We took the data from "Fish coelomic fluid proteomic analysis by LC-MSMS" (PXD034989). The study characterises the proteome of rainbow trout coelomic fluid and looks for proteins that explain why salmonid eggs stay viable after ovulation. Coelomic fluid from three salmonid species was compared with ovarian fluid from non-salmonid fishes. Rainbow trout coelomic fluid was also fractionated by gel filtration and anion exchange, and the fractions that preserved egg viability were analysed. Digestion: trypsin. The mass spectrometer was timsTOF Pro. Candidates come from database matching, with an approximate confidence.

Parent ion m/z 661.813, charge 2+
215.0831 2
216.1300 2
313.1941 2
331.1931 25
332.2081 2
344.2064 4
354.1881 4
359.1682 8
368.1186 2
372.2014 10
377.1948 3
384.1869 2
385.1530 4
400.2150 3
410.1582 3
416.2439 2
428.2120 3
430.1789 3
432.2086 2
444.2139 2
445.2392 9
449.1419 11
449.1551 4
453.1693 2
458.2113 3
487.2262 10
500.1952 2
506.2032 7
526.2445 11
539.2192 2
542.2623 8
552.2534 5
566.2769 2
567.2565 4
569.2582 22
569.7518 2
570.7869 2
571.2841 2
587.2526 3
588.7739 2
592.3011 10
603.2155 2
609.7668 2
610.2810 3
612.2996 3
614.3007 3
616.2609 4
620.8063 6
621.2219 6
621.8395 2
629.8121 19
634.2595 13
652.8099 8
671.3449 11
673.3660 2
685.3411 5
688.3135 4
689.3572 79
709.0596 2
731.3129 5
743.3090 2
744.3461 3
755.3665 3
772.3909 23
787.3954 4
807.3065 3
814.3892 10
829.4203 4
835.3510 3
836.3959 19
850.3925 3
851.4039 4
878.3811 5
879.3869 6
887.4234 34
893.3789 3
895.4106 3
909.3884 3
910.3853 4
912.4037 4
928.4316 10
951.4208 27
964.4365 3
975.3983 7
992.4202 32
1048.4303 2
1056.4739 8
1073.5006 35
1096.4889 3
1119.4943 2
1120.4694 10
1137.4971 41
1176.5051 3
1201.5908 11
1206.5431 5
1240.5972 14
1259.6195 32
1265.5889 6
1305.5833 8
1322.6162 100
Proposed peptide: GKWDM(ox)PFNPSK
Reliability: 0.99
Mods: oxidation on M5
Monoisotopic mass: 1321.6125 Da
Explained intensity: 67%
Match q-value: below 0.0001
Residues the ladder does not order: P9-S10
Ions assigned:
- y2-18, 216.13
- y3, 331.19
- a3, 344.21
- b3-18, 354.19
- PFN internal, 359.17
- b3, 372.20
- y4-17, 428.21
- y4, 445.24
- b4, 487.23
- M(ox)PFN internal, 506.20
- y9^2, 569.26
- y5, 592.30
- p-64^2, 629.81
- b5, 634.26
- p-18^2, 652.81
- y6-18, 671.34
- y6, 689.36
- b6, 731.31
- y7-64, 772.39
- y7, 836.40
- b7, 878.38
- y8-64, 887.42
- y8, 951.42
- b8-17, 975.40
- b8, 992.42
- y9-64, 1073.50
- y9-18, 1119.49
- y9-17, 1120.47
- y9, 1137.50
- b10, 1176.51
- y10-64, 1201.59
- y10, 1265.59
- p, 1322.62